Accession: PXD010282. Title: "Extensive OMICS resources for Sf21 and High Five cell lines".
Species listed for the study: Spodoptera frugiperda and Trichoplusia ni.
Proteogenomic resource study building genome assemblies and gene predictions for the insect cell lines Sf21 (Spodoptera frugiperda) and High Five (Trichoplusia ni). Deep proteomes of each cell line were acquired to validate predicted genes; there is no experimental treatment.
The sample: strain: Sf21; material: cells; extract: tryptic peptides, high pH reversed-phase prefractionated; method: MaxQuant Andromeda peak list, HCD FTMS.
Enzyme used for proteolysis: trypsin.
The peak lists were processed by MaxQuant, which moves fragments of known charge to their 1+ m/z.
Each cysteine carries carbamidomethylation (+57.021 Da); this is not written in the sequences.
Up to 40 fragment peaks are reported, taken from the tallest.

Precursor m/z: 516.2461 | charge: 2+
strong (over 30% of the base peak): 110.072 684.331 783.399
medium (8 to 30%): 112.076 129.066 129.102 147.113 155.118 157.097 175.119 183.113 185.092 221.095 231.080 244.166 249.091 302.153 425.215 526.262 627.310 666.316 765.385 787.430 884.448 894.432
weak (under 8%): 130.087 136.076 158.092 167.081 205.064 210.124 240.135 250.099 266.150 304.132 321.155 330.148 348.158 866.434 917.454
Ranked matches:
1) M[Oxidation]TVGTTSYR | 99%
Modifications: oxidation on M1
Elemental formula: C42H70N12O16S
Matched intensity: 69%
Bonds covered: 7 of 8
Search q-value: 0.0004
Fragment annotation:
- 684.331: y(6)
- 783.399: y(7)
- 249.091: b(2)
- 175.119: y(1)
- 157.097: internal VG
- 221.095: a(2)
- 627.310: y(5)
- 526.262: y(4)
- 666.316: y(6)-H2O
- 884.448: y(8)
- 129.102: internal VG-CO
- 185.092: b(2)-CH4SO
- 425.215: y(3)
- 231.080: b(2)-H2O
- 765.385: y(7)-H2O
- 348.158: b(3)
- 136.076: imm(Y)
- 321.155: y(2)-NH3
- 866.434: y(8)-H2O
- 158.092: y(1)-NH3
- 330.148: b(3)-H2O